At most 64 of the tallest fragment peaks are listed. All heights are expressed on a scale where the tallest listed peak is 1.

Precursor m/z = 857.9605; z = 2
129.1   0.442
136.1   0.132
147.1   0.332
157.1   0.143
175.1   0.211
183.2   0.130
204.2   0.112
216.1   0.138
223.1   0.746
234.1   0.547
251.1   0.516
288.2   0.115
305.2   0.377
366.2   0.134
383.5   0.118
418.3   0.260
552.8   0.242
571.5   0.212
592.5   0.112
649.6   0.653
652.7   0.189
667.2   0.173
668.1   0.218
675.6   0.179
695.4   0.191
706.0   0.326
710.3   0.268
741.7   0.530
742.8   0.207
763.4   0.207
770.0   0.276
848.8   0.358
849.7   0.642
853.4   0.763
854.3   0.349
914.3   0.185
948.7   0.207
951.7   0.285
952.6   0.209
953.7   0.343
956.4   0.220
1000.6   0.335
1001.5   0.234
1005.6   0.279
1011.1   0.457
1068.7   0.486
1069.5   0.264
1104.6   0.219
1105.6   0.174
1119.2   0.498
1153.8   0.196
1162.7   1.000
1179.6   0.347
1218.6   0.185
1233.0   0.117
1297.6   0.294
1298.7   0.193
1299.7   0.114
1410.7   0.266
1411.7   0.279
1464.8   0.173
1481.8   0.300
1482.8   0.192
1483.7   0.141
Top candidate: IHDLALRADYEIASK [0.99]
Modifications: none; Monoisotopic mass: 1713.9050 Da; Bond coverage: 7 of 14; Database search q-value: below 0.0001; Taxon: Mus musculus; Precursor neutral mass: 1713.906 Da
Assignments: 129.1 = y1-H2O, 136.1 = imm Y, 147.1 = y1, 216.1 = y2-H2O, 223.1 = a2, 234.1 = y2, 251.1 = b2, 288.2 = y3-NH3, 305.2 = y3, 366.2 = b3, 418.3 = y4, 675.6 = y12 2+, 706.0 = b12 2+, 710.3 = y6, 848.8 = prec-H2O 2+, 1005.6 = b9, 1218.6 = y11-H2O, 1297.6 = b11, 1298.7 = b11 M+1, 1410.7 = b12, 1411.7 = b12 M+1, 1464.8 = y13, 1481.8 = b13, 1482.8 = b13 M+1

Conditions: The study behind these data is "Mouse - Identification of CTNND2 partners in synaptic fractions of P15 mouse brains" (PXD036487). The origin of the sample is Mus musculus. Conditions of this sample: strain: Swiss; material: brain synaptic membrane fraction; time: postnatal day 15. Peptides were produced with trypsin as the protease. Acquisition details: instrument Orbitrap Fusion, fragmentation HCD. The fragment scans are low resolution (about ±0.5 m/z).